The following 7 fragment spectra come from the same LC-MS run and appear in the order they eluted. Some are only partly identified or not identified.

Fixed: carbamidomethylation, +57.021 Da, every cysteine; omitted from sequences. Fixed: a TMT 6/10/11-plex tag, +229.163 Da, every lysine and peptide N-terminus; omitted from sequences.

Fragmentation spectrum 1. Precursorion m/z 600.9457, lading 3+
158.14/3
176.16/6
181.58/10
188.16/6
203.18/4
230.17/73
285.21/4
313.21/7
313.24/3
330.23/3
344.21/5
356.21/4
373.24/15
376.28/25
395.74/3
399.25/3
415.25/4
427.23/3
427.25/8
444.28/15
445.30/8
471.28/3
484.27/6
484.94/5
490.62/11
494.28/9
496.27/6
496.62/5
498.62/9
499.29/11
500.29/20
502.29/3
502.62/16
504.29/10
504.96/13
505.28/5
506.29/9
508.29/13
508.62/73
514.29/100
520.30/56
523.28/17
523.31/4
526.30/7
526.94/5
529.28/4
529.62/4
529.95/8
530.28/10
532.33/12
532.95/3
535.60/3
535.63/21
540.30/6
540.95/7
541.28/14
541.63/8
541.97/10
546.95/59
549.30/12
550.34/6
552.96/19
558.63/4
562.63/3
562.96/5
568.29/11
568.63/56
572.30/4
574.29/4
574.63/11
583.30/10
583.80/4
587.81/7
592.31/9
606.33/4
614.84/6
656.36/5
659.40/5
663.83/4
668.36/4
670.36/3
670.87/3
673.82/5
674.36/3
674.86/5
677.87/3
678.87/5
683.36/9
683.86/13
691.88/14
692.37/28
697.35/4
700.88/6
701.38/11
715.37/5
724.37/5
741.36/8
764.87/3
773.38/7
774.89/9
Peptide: M(ox)NS(ph)SNRRSS(ph)K (prob. 40%); or M(ox)NS(ph)S(ph)NRRSSK (prob. 35%); or M(ox)NS(ph)SNRRS(ph)SK (prob. 15%)
Protein: Protein GPR89, putative (PF3D7_1008500, Q8IJV9)
Identified fragments under the best match: whole tag 230.17, y1 376.28, b2-64 427.25, y2-98 445.30, y7-98^2+ 523.31, y3-98 532.33, parent-98^3+ 568.29, y7^2+ 572.30, y9-98^2+ 663.83

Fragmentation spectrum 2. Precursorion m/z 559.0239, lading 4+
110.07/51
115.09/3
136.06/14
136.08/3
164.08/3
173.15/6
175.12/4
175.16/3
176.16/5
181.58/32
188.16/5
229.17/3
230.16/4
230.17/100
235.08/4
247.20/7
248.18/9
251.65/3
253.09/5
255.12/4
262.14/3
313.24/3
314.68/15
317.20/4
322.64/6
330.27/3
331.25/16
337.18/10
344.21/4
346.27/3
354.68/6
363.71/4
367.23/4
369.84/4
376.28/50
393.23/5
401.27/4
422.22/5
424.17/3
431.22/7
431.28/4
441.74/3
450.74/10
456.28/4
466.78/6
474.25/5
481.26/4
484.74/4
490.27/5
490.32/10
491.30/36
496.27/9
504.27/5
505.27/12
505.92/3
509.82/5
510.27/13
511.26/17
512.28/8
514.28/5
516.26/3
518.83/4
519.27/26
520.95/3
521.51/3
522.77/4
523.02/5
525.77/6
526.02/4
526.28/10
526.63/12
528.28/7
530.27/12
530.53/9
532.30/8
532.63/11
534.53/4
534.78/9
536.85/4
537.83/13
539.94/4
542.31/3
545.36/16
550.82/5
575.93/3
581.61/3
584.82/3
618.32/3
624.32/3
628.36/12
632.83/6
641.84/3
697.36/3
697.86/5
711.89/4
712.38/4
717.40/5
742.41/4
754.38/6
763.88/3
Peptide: SRPSS(ph)SSHLNENHDK (prob. 45%); or SRPS(ph)SSSHLNENHDK (prob. 30%); or SRPSSSS(ph)HLNENHDK (prob. 15%); or SRPSSS(ph)SHLNENHDK (prob. 10%)
Protein: Calpain (PF3D7_1362400, A0A5K1K8Q4)
Identified fragments under the best match: immonium H 110.07, whole tag 230.17, y3^2+ 314.68, b1 317.20, b5-98^2+ 363.71, y1 376.28, b7-98^2+ 450.74, b2-17 456.28, y6-17^2+ 484.74, y2 491.30, b8-98^2+ 519.27, parent-98^4+ 534.53, parent-98^4+ isotope 534.78, y8^2+ 618.32, y3 628.36, b10-98^2+ 632.83, b11-98^2+ 697.36, b11-98^2+ isotope 697.86, y4 742.41, b12-98^2+ 754.38

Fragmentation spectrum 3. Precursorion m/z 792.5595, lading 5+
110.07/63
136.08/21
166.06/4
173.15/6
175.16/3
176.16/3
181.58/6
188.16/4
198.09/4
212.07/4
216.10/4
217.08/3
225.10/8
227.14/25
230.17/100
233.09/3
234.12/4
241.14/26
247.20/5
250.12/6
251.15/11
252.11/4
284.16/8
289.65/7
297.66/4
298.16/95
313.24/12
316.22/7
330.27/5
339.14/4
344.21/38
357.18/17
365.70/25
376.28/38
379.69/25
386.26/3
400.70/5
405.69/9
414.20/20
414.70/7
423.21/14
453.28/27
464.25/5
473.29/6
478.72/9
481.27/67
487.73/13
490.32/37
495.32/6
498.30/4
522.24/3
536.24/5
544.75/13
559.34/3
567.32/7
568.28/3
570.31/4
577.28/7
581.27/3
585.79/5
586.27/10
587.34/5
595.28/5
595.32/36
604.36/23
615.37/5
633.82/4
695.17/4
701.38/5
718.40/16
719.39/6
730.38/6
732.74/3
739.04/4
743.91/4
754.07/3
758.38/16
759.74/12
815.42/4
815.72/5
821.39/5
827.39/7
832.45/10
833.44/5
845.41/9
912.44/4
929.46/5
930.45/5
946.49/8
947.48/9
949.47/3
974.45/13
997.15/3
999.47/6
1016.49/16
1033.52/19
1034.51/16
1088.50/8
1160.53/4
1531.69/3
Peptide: NHNYSENTLNDHKS(ph)NSS(ph)DIHSNNNNNK (prob. 30%); or NHNYSENTLNDHKS(ph)NS(ph)SDIHSNNNNNK (prob. 25%); or NHNYSENTLNDHKSNS(ph)S(ph)DIHSNNNNNK (prob. 25%); or NHNYSENT(ph)LNDHKS(ph)NSSDIHSNNNNNK (prob. 10%); or anything else (prob. 10%)
Protein: Oxidation resistance protein 1 (PF3D7_0919800, Q8I2V5)
Identified fragments under the best match: immonium H 110.07, immonium Y 136.08, internal-NT-18 198.09, internal-NT 216.10, internal-SE 217.08, internal-HS 225.10, whole tag 230.17, b2^2+ 241.14, internal-IH 251.15, internal-HN 252.11, b3-17^2+ 289.65, b3^2+ 298.16, a1 316.22, internal-HSN 339.14, b1 344.21, y1 376.28, b4^2+ 379.69, b5-18^2+ 414.20, b5-17^2+ 414.70, b5^2+ 423.21, a2 453.28, b2-17 464.25, y2-17 473.29, b6-18^2+ 478.72, b2 481.27, b6^2+ 487.73, y2 490.32, internal-HK 495.32, b7-17^2+ 536.24, b7^2+ 544.75, a3 567.32, y8-17^2+ 577.28, y8^2+ 585.79, b8-18^2+ 586.27, y3-17 587.34, b8^2+ 595.28, b3 595.32, y3 604.36, y9-17^2+ 633.82, y4-17 701.38, y4 718.40, a4 730.38, b4 758.38, y5-17 815.42, b5-18 827.39, y5 832.45, b5 845.41, y6-17 929.46, y6 946.49, b6 974.45, y7-17 1016.49, y7 1033.52, b7 1088.50, b11 1531.69

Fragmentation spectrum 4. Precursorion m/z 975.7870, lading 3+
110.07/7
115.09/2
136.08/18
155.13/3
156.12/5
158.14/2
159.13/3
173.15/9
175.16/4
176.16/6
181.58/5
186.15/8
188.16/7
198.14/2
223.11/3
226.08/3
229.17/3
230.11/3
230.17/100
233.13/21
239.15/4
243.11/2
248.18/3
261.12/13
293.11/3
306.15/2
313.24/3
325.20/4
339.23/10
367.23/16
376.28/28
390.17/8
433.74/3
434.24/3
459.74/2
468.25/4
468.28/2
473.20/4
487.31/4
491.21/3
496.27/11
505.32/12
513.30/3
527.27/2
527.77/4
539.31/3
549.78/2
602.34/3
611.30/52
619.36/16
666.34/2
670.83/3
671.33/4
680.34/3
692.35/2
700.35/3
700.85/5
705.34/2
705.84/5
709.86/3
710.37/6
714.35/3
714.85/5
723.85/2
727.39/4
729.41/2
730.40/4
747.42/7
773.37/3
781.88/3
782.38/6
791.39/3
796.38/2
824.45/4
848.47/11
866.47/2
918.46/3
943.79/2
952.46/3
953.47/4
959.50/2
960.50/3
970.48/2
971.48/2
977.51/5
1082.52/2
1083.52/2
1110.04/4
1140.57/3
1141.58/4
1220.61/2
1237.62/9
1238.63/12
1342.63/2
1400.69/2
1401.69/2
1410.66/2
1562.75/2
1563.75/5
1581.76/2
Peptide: HEDVRS(ph)YQNSYPYETQNEK (prob. 99%)
Theoretical neutral mass: 2924.3384 Da
Identified fragments: immonium H 110.07, immonium Y 136.08, internal-TQ 230.11, whole tag 230.17, internal-YP-28 233.13, internal-QN 243.11, internal-YP 261.12, internal-YE 293.11, b3^2+ 306.15, a1 339.23, b1 367.23, y1 376.28, internal-PYE 390.17, b5^2+ 433.74, b5^2+ isotope 434.24, b6-98^2+ 468.25, a2 468.28, internal-ETQN 473.20, y2-18 487.31, internal-PYET 491.21, b2 496.27, y2 505.32, b7-98^2+ 549.78, y3-17 602.34, b3 611.30, y3 619.36, b9-98^2+ 670.83, b9-98^2+ isotope 671.33, y9^2+ 700.85, b4 710.37, b10-98^2+ 714.35, b10-98^2+ isotope 714.85, y4-18 729.41, y4-17 730.40, y4 747.42, y5 848.47, b5 866.47, y6-18 959.50, y6-18 isotope 960.50, y6 977.51, y7 1140.57, y8-17 1220.61, y8 1237.62, y8 isotope 1238.63, y9 1400.69, y9 isotope 1401.69

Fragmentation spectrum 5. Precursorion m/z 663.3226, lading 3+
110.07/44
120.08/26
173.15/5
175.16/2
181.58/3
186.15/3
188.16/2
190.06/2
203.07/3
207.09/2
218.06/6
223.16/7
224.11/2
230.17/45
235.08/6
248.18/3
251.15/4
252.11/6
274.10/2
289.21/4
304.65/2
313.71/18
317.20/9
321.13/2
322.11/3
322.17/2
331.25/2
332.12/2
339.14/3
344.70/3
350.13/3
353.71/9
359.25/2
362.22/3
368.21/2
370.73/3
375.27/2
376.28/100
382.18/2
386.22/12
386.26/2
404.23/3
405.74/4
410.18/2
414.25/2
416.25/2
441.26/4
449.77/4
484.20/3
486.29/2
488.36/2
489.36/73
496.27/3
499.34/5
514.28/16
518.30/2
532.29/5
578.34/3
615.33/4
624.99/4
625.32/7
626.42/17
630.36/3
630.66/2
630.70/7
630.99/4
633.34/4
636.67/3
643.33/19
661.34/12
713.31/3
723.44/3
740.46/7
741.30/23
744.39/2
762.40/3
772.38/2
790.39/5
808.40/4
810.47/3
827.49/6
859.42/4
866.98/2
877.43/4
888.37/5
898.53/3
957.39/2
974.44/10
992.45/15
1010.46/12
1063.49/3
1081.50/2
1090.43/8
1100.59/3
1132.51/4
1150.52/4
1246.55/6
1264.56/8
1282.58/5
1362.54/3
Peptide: SS(ph)QEFSDASNHIK (prob. 95%)
Theoretical neutral mass: 1986.9454 Da; Protein: Multidrug resistance protein 2 (PF3D7_1447900, Q8IKZ6)
Identified fragments: immonium H 110.07, immonium F 120.08, internal-SD 203.07, internal-HI-28 223.16, internal-NH-28 224.11, whole tag 230.17, internal-HI 251.15, internal-NH 252.11, internal-SDA 274.10, a1 289.21, y3^2+ 313.71, b1 317.20, internal-SNH-18 321.13, internal-FSD-18 332.12, internal-SNH 339.14, internal-FSD 350.13, y1-17 359.25, y4-17^2+ 362.22, y4^2+ 370.73, y1 376.28, b2-98 386.22, y5-17^2+ 405.74, internal-ASNH 410.18, y5^2+ 414.25, y6-17^2+ 441.26, y6^2+ 449.77, b2 484.20, y2 489.36, b3-98 514.28, y9-18^2+ 615.33, y3 626.42, parent-98^3+ 630.66, parent-98^3+ isotope 630.99, b4-98 643.33, a4 713.31, y4-17 723.44, y4 740.46, b4 741.30, b5-98 790.39, y5-17 810.47, y5 827.49, b6-98 877.43, b5 888.37, y6 898.53, b6-18 957.39, b7-98 992.45, b8-98 1063.49, b7 1090.43, y8 1100.59, b9-98 1150.52, b10-98 1264.56, b10 1362.54

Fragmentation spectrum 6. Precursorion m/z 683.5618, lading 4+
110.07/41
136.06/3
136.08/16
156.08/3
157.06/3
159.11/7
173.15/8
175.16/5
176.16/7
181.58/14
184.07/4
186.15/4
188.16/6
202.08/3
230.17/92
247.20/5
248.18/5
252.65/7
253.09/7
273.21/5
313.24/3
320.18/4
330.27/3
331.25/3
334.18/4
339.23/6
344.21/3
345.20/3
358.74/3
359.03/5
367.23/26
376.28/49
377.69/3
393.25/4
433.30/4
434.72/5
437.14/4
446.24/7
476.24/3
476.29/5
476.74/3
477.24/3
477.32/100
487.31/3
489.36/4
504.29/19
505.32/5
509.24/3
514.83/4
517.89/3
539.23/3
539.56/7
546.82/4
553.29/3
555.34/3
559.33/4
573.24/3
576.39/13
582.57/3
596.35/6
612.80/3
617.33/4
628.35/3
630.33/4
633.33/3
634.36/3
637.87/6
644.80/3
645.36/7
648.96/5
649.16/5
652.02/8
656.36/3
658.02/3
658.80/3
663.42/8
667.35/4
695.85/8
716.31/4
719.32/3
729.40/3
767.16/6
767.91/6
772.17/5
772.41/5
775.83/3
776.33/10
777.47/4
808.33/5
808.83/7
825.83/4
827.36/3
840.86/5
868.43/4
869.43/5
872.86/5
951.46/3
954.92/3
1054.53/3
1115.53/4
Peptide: HHYSNM(ox)YHDS(ph)DELNSVTK (prob. 55%); or HHYSNM(ox)Y(ph)HDSDELNSVTK (prob. 40%)
Protein: RING finger protein PFE0100w (PFE0100w, Q8I480)
Identified fragments under the best match: immonium H 110.07, immonium Y 136.08, internal-SN-18 184.07, internal-SN 202.08, whole tag 230.17, b2^2+ 252.65, internal-HD 253.09, b3^2+ 334.18, a1 339.23, b1 367.23, y1 376.28, b4^2+ 377.69, b5^2+ 434.72, a2 476.29, y2 477.32, b2 504.29, y3 576.39, y4 663.42, b3 667.35, y5 777.47, b5 868.43, b6-64 951.46

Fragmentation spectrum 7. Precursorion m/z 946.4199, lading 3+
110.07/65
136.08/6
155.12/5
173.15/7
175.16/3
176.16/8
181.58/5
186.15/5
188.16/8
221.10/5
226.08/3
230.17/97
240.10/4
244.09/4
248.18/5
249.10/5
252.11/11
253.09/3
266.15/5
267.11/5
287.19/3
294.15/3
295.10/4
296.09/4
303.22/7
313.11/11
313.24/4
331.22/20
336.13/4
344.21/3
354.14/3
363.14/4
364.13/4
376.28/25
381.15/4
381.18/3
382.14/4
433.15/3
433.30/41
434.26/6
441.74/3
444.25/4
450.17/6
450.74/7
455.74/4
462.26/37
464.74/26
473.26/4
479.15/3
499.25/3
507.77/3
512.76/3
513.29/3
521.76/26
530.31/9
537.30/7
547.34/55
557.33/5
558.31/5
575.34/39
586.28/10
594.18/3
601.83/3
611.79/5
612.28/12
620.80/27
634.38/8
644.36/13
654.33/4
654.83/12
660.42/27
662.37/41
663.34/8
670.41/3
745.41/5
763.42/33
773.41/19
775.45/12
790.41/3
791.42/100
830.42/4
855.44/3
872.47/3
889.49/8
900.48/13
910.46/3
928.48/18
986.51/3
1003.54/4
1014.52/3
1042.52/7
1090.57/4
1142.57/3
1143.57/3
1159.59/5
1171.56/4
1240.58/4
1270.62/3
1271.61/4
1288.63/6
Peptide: TMLSEHNES(ph)IES(ph)SNNDINGK (prob. 90%); or TMLSEHNES(ph)IESS(ph)NNDINGK (prob. 10%)
Theoretical neutral mass: 2836.2393 Da; Protein: choline-phosphate cytidylyltransferase (PF3D7_1316600, Q8IEE9)
Identified fragments under the best match: immonium H 110.07, internal-NE-18 226.08, whole tag 230.17, internal-NE 244.09, internal-EH-18 249.10, internal-HN 252.11, internal-EH 267.11, a1 303.22, b1 331.22, internal-SEH-18 336.13, internal-SEH 354.14, internal-EHN-18 363.14, y1 376.28, internal-EHN 381.15, y2 433.30, a2 434.26, b2-18 444.25, b6-18^2+ 455.74, b2 462.26, b6^2+ 464.74, b7-18^2+ 512.76, b7^2+ 521.76, y3-17 530.31, y3 547.34, b3 575.34, b8^2+ 586.28, b9-98^2+ 620.80, a4 634.38, b4-18 644.36, y4 660.42, b4 662.37, a5 763.42, b5-18 773.41, y5 775.45, b5 791.42, y6-17 872.47, y6 889.49, a6 900.48, b6-18 910.46, b6 928.48, y7-17 986.51, y7 1003.54, a7 1014.52, b7 1042.52, y8 1090.57, a8 1143.57, y9-98 1159.59, b8 1171.56, b9-98 1240.58, y10-98 1288.63

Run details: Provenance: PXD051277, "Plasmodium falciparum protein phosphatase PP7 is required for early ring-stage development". Sample source (organism): Plasmodium falciparum 3D7. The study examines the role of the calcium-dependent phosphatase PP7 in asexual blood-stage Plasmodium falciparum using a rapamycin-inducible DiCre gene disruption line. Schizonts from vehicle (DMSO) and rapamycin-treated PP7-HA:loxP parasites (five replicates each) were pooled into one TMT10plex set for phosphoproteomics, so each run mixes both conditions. Sample details: strain: 3D7 DiCre PP7-HA:loxP; material: schizonts (saponin-lysed parasite pellet); medium: RPMI 1640 with Albumax II in human erythrocytes; extract: SMOAC phosphopeptide enrichment, basic reversed-phase fractionation; tmt channels: vehicle (DMSO) vs rapamycin-induced PP7 disruption, 5 each; fraction: fraction 4. Digestion of the proteins employed trypsin. The mass spectrometer used was Orbitrap Eclipse, with HCD as the fragmentation method.